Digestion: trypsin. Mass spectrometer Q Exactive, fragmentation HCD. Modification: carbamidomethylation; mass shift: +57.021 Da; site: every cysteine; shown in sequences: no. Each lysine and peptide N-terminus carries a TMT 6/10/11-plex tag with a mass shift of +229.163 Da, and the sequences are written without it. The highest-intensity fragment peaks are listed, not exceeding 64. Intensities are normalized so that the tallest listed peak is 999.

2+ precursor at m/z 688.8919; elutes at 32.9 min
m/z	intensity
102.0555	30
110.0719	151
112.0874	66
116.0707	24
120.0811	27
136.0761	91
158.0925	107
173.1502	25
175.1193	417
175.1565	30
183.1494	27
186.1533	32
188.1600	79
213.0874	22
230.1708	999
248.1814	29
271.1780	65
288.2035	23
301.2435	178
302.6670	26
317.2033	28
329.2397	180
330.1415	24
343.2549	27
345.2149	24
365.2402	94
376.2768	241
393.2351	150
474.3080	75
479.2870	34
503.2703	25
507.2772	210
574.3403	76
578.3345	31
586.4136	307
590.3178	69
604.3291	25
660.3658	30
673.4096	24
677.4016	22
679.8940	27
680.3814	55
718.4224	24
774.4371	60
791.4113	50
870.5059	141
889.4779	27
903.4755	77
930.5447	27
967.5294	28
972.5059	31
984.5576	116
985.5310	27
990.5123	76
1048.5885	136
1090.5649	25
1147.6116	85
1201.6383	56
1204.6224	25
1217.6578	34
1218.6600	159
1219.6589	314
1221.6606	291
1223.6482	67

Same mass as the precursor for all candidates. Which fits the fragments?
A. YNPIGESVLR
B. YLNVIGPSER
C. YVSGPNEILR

Selected: A, YNPIGESVLR.

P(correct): 99%
Peak identities: {"175.12": "y1+", "288.20": "y2+", "474.31": "y4+", "660.37": "y6+", "870.51": "y8+", "984.56": "y9+", "393.24": "b1+", "507.28": "b2+", "604.33": "b3+", "774.44": "b5+", "903.48": "b6+", "990.51": "b7+", "158.09": "y1-NH3+", "271.18": "y2-NH3+", "967.53": "y9-NH3+", "972.51": "b7-H2O+", "365.24": "a1+", "479.29": "a2+", "679.89": "precursor-H2O++", "680.38": "precursor-NH3++", "102.06": "imm E", "112.09": "imm R-NH3", "136.08": "imm Y", "230.17": "tag ion"}